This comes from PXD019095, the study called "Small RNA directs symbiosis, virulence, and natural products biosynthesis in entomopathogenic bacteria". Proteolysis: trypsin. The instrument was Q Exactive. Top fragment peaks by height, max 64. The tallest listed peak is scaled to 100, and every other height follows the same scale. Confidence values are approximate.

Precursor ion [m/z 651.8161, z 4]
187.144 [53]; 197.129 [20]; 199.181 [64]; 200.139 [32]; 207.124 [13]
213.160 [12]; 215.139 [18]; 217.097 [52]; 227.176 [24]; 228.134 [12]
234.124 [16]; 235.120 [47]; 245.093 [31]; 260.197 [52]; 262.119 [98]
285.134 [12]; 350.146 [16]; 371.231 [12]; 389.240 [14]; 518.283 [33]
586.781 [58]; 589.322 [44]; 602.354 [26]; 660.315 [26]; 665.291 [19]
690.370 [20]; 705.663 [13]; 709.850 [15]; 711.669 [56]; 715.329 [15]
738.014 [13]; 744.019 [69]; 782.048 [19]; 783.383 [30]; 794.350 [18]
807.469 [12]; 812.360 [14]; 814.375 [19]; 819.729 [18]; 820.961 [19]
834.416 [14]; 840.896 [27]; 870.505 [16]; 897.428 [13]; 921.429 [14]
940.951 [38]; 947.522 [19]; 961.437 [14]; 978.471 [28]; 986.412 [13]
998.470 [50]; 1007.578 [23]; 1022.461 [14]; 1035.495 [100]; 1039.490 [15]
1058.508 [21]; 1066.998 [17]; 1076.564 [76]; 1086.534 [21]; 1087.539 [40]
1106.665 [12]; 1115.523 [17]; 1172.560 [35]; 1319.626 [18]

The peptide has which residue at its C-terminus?
K (lysine).

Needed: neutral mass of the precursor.
Taking the proton mass 1.00728 off the m/z and then multiplying by 4 gives 2603.235 Da.

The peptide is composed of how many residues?
Residues: 24.

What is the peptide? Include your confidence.
FNLPHN[+0.9840]SLDFVFHGGSGSTAEEIK (95%)

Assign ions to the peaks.
200.139 is NL-CO internal | 207.124 is PH-CO internal | 228.134 is NL internal | 234.124 is a2 | 235.120 is PH internal | 245.093 is b2-NH3 | 260.197 is y2 | 262.119 is b2 | 285.134 is FH internal | 350.146 is PHN[+0.9840] internal | 371.231 is y3-H2O | 389.240 is y3 | 518.283 is y4 | 586.781 is y12(2+) | 589.322 is y5 | 660.315 is y13(2+) | 665.291 is PHN[+0.9840]SLD internal | 690.370 is y6 | 709.850 is y14(2+) | 711.669 is y20(3+) | 744.019 is y21(3+) | 783.383 is y15(2+) | 794.350 is b7-NH3 | 819.729 is y23(3+) | 834.416 is y8 | 840.896 is y16(2+) | 940.951 is y18(2+) | 978.471 is y10 | 998.470 is y19(2+) | 1022.461 is b9-NH3 | 1035.495 is y11 | 1039.490 is b9 | 1066.998 is y20(2+) | 1115.523 is y21(2+) | 1172.560 is y12 | 1319.626 is y13

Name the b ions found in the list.
b2 and b9.

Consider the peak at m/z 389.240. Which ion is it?
mz=389.240; ion=y3; description=the last 3 residues (EIK), charge 1+

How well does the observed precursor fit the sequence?
theoretical_mz=651.8146; error=+2.3 ppm.

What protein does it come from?
Fructose-bisphosphate aldolase (fbaA, A0A6L9JJG4), residues 252 to 275.